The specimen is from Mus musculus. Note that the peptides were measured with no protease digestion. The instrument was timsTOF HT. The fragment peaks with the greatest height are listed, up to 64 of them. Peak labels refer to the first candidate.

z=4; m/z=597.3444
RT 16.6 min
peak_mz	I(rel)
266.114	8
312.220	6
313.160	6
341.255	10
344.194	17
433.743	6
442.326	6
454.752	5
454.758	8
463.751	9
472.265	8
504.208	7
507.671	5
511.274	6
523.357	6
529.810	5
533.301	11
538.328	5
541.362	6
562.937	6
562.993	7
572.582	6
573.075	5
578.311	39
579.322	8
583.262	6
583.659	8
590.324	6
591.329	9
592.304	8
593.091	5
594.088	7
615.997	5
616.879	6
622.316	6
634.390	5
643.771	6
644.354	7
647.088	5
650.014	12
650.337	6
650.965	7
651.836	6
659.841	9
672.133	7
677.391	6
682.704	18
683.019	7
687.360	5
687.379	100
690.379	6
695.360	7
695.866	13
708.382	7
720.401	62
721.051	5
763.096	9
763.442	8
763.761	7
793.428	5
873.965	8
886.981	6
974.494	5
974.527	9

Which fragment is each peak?
| m/z | ion |
|---|---|
| 533.301 | y5 |
| 590.324 | y6 |
| 687.379 | y7 |
| 344.194 | y7²⁺ |
| 472.265 | y9²⁺ |
| 578.311 | y11²⁺ |
| 659.841 | y12²⁺ |
| 695.360 | y13²⁺ |
| 873.965 | y16²⁺ |
| 615.997 | y17³⁺ |
| 682.704 | y19³⁺ |
| 720.401 | y20³⁺ |
| 763.096 | y21³⁺ |
| 341.255 | b3 |
| 541.362 | b5 |
| 463.751 | y9-NH3²⁺ |
| 523.357 | b5-H2O |
| 593.091 | precursor-NH3⁴⁺ |
| 504.208 | internal YPDQ |

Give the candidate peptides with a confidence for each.
* VKIVTVKTQAYPDQKPGTSGLR, 99%

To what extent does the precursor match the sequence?
The theoretical m/z is 597.3418, which gives an error of +4.4 ppm.

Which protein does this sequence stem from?
Phosphoglucomutase-1 (Pgm1, Q9D0F9), residues 2 to 23.

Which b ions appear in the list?
b3 and b5.

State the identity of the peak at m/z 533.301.
m/z 533.301 is labelled y5, which refers to the last 5 residues (TSGLR), charge 1+.